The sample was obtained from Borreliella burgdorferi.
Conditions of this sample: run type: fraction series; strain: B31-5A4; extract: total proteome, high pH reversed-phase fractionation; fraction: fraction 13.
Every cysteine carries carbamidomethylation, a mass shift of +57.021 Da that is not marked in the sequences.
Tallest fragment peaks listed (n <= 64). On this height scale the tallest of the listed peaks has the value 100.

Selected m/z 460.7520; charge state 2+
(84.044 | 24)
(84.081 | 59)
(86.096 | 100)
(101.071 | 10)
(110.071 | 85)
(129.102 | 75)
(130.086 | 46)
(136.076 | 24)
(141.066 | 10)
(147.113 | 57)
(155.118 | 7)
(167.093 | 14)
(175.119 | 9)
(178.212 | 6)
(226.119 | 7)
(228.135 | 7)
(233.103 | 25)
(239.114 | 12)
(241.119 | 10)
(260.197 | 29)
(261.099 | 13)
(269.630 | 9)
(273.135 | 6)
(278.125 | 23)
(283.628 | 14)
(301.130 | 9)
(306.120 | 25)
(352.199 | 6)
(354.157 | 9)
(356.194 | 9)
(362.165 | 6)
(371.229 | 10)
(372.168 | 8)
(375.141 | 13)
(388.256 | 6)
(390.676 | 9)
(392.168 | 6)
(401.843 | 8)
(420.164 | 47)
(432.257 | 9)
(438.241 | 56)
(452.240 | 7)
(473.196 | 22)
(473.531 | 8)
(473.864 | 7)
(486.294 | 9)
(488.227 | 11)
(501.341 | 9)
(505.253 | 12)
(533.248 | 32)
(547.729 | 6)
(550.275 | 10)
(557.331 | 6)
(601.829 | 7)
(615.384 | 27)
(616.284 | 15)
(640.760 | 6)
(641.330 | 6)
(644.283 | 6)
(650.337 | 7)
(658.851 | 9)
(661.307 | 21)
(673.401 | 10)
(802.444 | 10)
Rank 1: unknown